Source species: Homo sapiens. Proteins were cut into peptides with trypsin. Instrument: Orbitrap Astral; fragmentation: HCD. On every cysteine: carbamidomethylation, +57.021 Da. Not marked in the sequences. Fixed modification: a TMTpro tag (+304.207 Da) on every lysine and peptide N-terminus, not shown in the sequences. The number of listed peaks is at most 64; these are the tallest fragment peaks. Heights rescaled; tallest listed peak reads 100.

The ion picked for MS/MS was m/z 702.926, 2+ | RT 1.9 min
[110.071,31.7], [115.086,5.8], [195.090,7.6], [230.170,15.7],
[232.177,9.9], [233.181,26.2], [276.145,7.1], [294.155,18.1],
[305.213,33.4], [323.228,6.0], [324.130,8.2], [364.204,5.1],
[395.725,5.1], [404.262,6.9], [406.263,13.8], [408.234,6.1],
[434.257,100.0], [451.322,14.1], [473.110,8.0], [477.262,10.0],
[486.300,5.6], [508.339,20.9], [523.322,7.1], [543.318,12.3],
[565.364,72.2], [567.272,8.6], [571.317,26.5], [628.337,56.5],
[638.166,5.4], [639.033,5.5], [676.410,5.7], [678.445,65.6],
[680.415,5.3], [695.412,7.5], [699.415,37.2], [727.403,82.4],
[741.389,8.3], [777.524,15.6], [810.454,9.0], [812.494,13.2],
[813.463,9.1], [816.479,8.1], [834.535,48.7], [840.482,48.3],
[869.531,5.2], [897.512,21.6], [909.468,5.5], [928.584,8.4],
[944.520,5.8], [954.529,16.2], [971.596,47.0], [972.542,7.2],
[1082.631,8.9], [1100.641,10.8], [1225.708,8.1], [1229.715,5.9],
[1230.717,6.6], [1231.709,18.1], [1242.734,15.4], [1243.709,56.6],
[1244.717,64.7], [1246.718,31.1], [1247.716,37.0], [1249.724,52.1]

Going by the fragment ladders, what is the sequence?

The neutral mass calculated from the precursor m/z 702.926 and charge 2+ is 1403.837 Da.

With water plus a proton (19.018) as the starting point, the y ladder from the C-terminus reads:
y1 451.322: +432.304 = K(+304.21)
y2 508.339: +57.017 = G
y3 565.364: +57.025 = G
y4 678.445: +113.081 = L/I
y5 777.524: +99.079 = V
y6 834.535: +57.011 = G
y7 971.596: +137.061 = H
Delta (MH+ - last y): 433.25 = E with the terminal +304.21

b ladder from the N-terminus, baseline proton = 1.007:
b1 434.257: +433.250 = E with the terminal +304.21
b2 571.317: +137.060 = H
b3 628.337: +57.020 = G
b4 727.403: +99.066 = V
b5 840.482: +113.079 = L/I
b6 897.512: +57.030 = G
b7 954.529: +57.017 = G
MH+ - H2O - last b ion: 432.31 = K(+304.21)

EHGVLGGK, calculated mass 1403.838 Da, is the peptide that was matched. The steps do not tell L from I, so the letters chosen there are not shown by the ladders.

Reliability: very high, 99%
Peak assignments: imm(H) = 110.071, internal HGV = 294.155, cleaved tag = 305.213, b4++ = 364.204, a1 = 406.263, b1 = 434.257, y1 = 451.322, y7++ = 486.300, y2 = 508.339, a2 = 543.318, y3 = 565.364, b2 = 571.317, b3 = 628.337, y4 = 678.445, b4 = 727.403, y5 = 777.524, a5 = 812.494, y6 = 834.535, b5 = 840.482, b6 = 897.512, b7 = 954.529, y7 = 971.596